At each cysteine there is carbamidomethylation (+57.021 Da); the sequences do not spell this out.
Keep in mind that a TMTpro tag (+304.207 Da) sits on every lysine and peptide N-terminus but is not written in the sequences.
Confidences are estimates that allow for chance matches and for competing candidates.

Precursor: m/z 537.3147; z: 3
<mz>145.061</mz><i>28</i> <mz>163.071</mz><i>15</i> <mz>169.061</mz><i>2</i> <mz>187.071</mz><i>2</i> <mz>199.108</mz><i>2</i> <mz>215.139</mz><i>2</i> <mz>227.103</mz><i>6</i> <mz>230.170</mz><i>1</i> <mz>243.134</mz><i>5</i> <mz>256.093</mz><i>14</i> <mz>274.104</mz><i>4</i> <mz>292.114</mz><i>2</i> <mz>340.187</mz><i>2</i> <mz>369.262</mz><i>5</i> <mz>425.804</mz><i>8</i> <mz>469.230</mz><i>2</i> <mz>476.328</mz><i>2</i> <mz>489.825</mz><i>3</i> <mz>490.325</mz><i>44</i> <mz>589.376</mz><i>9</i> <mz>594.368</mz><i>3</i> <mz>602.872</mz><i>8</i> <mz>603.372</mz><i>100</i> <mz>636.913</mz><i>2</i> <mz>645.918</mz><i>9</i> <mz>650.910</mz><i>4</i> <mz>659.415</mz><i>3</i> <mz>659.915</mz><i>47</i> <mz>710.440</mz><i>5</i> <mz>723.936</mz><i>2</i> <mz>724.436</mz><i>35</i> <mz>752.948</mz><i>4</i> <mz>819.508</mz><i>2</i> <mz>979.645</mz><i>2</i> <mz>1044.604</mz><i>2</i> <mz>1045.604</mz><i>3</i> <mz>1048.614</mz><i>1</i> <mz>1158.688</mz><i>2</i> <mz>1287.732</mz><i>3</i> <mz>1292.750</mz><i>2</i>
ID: KIEPELEGS
Match confidence: 0.99
Chemical formula: C59[13C]14H122N12[15N]4O23
Theoretical neutral mass: 1608.9220 Da
Precursor error: +0.2 ppm
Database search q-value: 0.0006
Protein match: Glucose-6-phosphate isomerase (Gpi, P06745)
Measured neutral mass: 1608.922 Da
Cleavage: one end was not made by the enzyme
Order taken from the database: P4-E5
Ions assigned: {"b5++": 603.372, "b6++": 659.915, "b3++": 490.325, "b7++": 724.436, "y2-H2O": 145.061, "y2": 163.071, "b2++": 425.804, "int. EP": 227.103, "int. IE": 243.134, "b1++": 369.262, "b8++": 752.948, "y3-H2O": 274.104, "b6-H2O++": 650.910, "b5-H2O++": 594.368, "int. IE-CO": 215.139, "b3": 979.645, "int. EG-H2O": 169.061, "y3": 292.114, "int. EP-CO": 199.108, "int. IEP": 340.187, "int. EG": 187.071, "int. IEPE": 469.230}

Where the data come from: Sample from Mus musculus. Sample conditions: extract: streptavidin-enriched biotinylated proteins; fraction: fraction 4. Proteins were cut into peptides with trypsin. How were the ions fragmented? By HCD.